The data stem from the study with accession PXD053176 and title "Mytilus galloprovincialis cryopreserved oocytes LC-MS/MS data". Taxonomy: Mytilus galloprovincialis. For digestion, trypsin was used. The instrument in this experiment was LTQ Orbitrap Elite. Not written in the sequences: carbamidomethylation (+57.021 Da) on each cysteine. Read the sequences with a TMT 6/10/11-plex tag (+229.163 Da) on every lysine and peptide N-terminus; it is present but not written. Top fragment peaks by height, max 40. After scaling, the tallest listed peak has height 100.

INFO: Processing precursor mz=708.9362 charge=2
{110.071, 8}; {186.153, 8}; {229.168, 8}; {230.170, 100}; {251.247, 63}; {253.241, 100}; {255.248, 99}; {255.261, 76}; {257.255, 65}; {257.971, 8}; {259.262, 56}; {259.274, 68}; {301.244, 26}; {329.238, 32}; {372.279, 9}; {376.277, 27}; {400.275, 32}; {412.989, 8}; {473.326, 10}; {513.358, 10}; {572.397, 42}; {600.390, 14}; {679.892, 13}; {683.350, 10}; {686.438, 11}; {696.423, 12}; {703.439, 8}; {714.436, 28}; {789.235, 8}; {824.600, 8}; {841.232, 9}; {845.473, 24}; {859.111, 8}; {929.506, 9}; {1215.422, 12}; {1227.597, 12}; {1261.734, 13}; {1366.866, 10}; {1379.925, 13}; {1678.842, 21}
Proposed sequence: VALSNMPVK
Conf.: high
Mods: only the fixed ones; Elemental formula: C58[13C]8H115N13[15N]2O16S; Calculated mass: 1415.8576 Da; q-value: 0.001; Source protein: Aminopeptidase (MGAL_10B019629, A0A8B6D196); Position in protein: 238-246; Organism: Mytilus galloprovincialis
Annotation: [(230.170, "intact tag"), (301.244, "a1"), (329.238, "b1"), (372.279, "a2"), (376.277, "y1"), (400.275, "b2"), (513.358, "b3"), (572.397, "y3"), (600.390, "b4"), (686.438, "a5"), (696.423, "b5-18"), (703.439, "y4"), (714.436, "b5"), (845.473, "b6")]